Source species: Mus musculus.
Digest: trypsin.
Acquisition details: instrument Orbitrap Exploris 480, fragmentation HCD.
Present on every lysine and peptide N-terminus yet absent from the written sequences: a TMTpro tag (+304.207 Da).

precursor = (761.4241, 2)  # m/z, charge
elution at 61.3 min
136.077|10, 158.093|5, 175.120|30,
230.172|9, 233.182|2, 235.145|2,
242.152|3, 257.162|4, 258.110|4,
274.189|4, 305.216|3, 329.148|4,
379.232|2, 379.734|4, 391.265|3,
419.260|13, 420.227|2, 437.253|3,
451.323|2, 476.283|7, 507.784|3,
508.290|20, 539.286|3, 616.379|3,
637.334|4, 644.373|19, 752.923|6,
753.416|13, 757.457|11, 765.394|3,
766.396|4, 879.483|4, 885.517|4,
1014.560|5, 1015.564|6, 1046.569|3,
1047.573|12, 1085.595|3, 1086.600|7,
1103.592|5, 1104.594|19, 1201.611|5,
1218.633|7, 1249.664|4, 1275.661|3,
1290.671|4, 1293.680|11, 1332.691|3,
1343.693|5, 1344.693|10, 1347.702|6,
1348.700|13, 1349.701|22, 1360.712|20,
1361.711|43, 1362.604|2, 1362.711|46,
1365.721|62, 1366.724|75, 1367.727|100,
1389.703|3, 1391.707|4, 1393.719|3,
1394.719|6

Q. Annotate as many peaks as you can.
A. 175.120 (y(1)+) | 274.189 (y(2)+) | 437.253 (y(3)+) | 508.290 (y(4)+) | 637.334 (y(5)+) | 765.394 (y(6)+) | 1046.569 (y(9)+) | 1103.592 (y(10)+) | 419.260 (b(1)+) | 476.283 (b(2)+) | 644.373 (b(4)+) | 757.457 (b(5)+) | 885.517 (b(6)+) | 1014.560 (b(7)+) | 1085.595 (b(8)+) | 158.093 (y(1)-NH3+) | 257.162 (y(2)-NH3+) | 420.227 (y(3)-NH3+) | 391.265 (a(1)+) | 616.379 (a(4)+) | 329.148 (internal-QEA) | 539.286 (internal-PALQE) | 136.077 (imm(Y)) | 305.216 (cleaved tag) | 1015.564 (b(7)+ isotope)

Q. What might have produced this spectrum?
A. NGPALQEAYVR (very high)

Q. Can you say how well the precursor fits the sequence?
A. Taking 761.4209 as the calculated m/z, the error equals +4.2 ppm.

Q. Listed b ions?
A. b1, b2, b4, b5, b6, b7 and b8.

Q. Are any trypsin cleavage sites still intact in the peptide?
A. None present.

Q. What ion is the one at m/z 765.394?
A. The peak at m/z 765.394 is y(6)+: the last 6 residues (QEAYVR), charge 1+.